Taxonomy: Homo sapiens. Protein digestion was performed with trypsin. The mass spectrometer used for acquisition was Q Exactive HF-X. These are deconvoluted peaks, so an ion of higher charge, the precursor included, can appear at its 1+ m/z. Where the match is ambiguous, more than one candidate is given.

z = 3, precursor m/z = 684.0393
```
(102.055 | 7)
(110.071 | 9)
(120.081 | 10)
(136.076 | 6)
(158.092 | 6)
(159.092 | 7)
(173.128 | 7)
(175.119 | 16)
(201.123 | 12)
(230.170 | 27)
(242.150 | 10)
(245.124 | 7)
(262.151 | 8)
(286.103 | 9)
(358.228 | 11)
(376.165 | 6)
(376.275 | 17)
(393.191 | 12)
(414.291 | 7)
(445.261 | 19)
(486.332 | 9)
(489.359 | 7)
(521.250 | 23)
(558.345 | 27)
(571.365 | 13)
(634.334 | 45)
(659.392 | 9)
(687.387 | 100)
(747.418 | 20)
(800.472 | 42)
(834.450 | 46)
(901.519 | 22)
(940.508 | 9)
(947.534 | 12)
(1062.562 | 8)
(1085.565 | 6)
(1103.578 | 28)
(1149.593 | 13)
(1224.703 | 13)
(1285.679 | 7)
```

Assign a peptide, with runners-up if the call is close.
(tmt)-QSLELTSDLSILQMSR, confident

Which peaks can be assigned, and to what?
y1+ +R = 175.119, y2+ +S = 262.151, y3+ +M = 393.191, y4+ +Q = 521.250, y5+ +L = 634.334, y6+ +I = 747.418, y7+ +S = 834.450, y8+ +L = 947.534, y9+ +D = 1062.562, y10+ +S = 1149.593, b1+ +(tmt)-Q = 358.228, b2+ +S = 445.261, b3+ +L = 558.345, b4+ +E = 687.387, b5+ +L = 800.472, b6+ +T = 901.519, b8+ +SD = 1103.578, y1-NH3+ = 158.092, y2-NH3+ = 245.124, y3-NH3+ = 376.165, b8-H2O+ = 1085.565, b10-H2O+ = 1285.679, a4+ = 659.392, internal-SL-CO = 173.128, internal-SL = 201.123, internal-LQ = 242.150, E immonium = 102.055, whole tag = 230.170

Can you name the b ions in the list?
b1, b2, b3, b4, b5, b6 and b8.

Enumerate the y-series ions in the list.
y1, y2, y3, y4, y5, y6, y7, y8, y9 and y10.

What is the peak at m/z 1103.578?
The annotation at m/z 1103.578 is b8+, which stands for the first 8 residues (QSLELTSD), charge 1+.